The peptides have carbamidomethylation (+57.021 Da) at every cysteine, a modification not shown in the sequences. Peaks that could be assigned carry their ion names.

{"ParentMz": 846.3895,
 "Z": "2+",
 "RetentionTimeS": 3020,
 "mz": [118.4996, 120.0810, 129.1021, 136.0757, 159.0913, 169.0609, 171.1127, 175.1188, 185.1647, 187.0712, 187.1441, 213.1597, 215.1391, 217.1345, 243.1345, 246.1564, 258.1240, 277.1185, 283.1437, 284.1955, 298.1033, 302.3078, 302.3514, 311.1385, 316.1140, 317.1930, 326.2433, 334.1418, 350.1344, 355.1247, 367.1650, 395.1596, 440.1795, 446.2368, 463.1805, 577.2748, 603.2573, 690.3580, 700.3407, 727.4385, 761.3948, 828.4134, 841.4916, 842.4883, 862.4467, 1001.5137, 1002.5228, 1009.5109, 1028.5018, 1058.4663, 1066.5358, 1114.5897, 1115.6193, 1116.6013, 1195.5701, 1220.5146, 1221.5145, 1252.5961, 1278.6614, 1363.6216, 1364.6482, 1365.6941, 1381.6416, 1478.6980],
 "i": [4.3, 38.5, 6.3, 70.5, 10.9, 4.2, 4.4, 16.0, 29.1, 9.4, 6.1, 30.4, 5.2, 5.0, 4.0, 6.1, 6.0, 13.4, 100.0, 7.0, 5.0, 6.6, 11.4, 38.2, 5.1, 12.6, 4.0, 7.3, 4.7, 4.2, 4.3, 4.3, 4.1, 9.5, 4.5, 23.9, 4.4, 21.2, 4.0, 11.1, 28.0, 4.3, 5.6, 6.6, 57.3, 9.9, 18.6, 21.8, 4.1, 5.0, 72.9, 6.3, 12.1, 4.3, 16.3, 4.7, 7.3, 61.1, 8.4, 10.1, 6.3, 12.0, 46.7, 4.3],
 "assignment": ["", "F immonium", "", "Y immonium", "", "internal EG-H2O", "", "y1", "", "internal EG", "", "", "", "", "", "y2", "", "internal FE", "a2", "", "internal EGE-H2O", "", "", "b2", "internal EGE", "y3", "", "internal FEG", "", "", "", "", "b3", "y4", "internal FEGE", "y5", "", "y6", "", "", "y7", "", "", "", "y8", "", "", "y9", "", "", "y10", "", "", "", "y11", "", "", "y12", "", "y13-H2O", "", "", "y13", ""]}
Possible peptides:
#1 YFEGEGFTALMEAAR, very high
Modified residues: none
Monoisotopic mass: 1690.7661 Da
Backbone bonds with an ion: 13 of 14
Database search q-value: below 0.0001
Stretches of unproven order: Y1-F2

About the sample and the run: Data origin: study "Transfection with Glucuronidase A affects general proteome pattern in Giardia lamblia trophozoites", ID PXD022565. Derived from Giardia duodenalis assemblage B. Recorded for this sample: strain: WBC6; material: trophozoites; genotype: wild type (untransfected); medium: modified TYI-S-33. The proteins had been digested by trypsin. Instrument: Q Exactive HF, HCD.